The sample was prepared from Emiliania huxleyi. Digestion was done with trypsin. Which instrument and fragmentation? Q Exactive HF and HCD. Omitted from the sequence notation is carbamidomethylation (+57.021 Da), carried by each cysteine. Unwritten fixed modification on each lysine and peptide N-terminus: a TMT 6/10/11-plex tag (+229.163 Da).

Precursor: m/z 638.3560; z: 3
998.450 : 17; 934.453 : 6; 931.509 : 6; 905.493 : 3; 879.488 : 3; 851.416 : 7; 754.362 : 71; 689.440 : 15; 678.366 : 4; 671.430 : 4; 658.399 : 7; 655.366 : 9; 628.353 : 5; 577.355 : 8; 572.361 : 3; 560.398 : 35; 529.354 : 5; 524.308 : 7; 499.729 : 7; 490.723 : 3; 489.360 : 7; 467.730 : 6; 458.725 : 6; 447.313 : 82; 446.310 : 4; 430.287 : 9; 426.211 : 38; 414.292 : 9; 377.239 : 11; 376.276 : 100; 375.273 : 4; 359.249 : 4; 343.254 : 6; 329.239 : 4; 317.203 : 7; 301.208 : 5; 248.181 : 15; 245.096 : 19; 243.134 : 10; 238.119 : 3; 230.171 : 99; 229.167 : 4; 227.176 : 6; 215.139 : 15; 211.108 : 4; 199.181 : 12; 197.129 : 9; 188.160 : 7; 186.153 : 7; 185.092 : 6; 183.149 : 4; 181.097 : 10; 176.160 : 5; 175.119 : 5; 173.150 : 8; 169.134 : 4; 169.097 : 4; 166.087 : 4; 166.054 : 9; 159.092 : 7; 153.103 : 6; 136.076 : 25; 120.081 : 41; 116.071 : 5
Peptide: FFDDPM(ox)LLELAK
P(correct): 0.99
Modified residues: oxidation on M6
Monoisotopic mass: 1912.0422 Da
Error: +2.1 ppm
Measured neutral mass: 1912.046 Da
Order taken from the database: none
Peak identities:
m/z 376.276: y1 +K
m/z 447.313: y2 +A
m/z 560.398: y3 +L
m/z 689.440: y4 +E
m/z 377.239: b1 +F
m/z 524.308: b2 +F
m/z 754.362: b4 +DD
m/z 851.416: b5 +P
m/z 998.450: b6 +M(ox)
m/z 359.249: y1-NH3
m/z 430.287: y2-NH3
m/z 671.430: y4-H2O
m/z 934.453: b6-CH4SO
m/z 199.181: LL-CO internal
m/z 215.139: LE-CO internal
m/z 227.176: LL internal
m/z 243.134: LE internal
m/z 245.096: PM(ox) internal
m/z 120.081: imm. F
m/z 230.171: intact tag